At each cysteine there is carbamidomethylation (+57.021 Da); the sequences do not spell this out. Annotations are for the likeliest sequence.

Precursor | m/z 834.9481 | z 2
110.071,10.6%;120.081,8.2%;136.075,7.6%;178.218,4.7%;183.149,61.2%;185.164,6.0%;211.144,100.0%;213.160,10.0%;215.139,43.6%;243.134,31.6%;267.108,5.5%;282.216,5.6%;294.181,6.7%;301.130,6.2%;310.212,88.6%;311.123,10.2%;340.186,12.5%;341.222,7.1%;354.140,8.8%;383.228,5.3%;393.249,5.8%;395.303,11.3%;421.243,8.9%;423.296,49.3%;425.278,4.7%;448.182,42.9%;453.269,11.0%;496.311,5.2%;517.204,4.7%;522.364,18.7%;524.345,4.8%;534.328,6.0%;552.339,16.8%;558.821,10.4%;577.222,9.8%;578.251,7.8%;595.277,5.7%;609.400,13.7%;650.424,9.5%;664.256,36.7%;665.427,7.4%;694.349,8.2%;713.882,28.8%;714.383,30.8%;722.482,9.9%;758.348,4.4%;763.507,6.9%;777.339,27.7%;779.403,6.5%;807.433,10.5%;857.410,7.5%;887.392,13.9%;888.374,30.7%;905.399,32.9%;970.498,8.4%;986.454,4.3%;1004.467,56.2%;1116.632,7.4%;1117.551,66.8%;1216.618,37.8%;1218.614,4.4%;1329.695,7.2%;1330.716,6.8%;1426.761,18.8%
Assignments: y2 311.12, y3 448.18, y4 577.22, y5 664.26, y6 777.34, y7 905.40, y8 1004.47, y9 1117.55, y10 1216.62, y11 1329.70, y12 1426.76, y12(2+) 713.88, b2 243.13, b3 340.19, b4 453.27, b5 552.34, b6 665.43, y7-H2O 887.39, y7-NH3 888.37, y8-H2O 986.45, b5-H2O 534.33, a2 215.14, a4 425.28, a5 524.35, int PL-CO 183.15, int LV-CO 185.16, int PL 211.14, int LV 213.16, int EH 267.11, int HY 301.13, int PLV 310.21, int LVQ 341.22, int SEH 354.14, int PLVL 423.30, int SEHY 517.20, int PLVLV 522.36, int PLVLVQ 650.42, immonium H 110.07, immonium Y 136.08, y12(2+) isotope 714.38, y11 isotope 1330.72
Ranked matches:
#1 LEPLVLVQLSEHYE: 99%
Calculated monoisotopic mass: 1667.8770 Da | Precursor mass error: +2.8 ppm | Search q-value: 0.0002 | Precursor neutral mass: 1667.882 Da | Specificity: one end was not made by the enzyme | Residues the ladder does not order: L1-E2, Y13-E14

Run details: Sample details: run type: standard; material: synthetic tryptic peptide pool. Which instrument and fragmentation? Orbitrap Fusion ETD and HCD. The sample consists of synthetic peptides.